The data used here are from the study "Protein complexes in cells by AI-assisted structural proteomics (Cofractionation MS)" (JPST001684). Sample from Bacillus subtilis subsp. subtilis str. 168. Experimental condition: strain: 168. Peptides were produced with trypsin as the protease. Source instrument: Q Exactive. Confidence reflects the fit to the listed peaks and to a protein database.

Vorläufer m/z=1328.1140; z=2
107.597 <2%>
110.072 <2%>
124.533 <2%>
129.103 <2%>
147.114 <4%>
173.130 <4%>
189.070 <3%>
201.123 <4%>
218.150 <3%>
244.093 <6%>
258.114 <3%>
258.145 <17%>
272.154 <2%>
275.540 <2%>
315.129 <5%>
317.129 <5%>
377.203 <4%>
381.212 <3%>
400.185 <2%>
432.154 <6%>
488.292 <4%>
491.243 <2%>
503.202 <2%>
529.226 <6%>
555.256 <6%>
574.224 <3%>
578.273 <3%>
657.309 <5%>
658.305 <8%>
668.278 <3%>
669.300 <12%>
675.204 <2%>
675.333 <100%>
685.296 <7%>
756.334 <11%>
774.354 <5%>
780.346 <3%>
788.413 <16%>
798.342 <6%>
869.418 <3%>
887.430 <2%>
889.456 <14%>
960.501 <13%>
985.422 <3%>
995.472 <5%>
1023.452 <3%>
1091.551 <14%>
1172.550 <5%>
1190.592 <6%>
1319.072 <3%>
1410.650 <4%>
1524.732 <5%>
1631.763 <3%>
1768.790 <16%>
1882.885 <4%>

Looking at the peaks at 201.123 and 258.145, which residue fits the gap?
For a gap of 57.022, the match is glycine (G), with residue mass 57.021.

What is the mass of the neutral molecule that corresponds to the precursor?
2654.213 Da. Working: subtract the proton mass 1.00728 from the m/z, then multiply by 2.

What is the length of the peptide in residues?
The peptide is 25 residues long.

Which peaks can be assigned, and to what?
y1-H2O at 129.103, y1 at 147.114, a2 at 173.130, internal-GM at 189.070, b2 at 201.123, internal-QD at 244.093, b3 at 258.145, internal-QDA at 315.129, internal-GMQ at 317.129, y3 at 377.203, internal-PSNT at 400.185, internal-GMQD at 432.154, y4 at 491.243, internal-PSNTE at 529.226, y5 at 578.273, y6-H2O at 657.309, y6-NH3 at 658.305, y6 at 675.333, b7-H2O at 685.296, b8-H2O at 756.334, b8 at 774.354, y7 at 788.413, b9-H2O at 869.418, b9 at 887.430, y8 at 889.456, y9 at 960.501, b10-NH3 at 985.422, y10 at 1091.551, y11 at 1190.592, y14 at 1524.732, y16 at 1768.790

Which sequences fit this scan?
{"SIGMQDAAIDENGYVMATLPSNTEK": "99%"}

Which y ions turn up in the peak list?
y1, y3, y4, y5, y6, y7, y8, y9, y10, y11, y14 and y16.

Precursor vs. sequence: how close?
The calculated m/z comes out at 1328.1175, for an error of -2.6 ppm.

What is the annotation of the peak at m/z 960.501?
You are looking at y9 at m/z 960.501, which corresponds to the last 9 residues (ATLPSNTEK), charge 1+.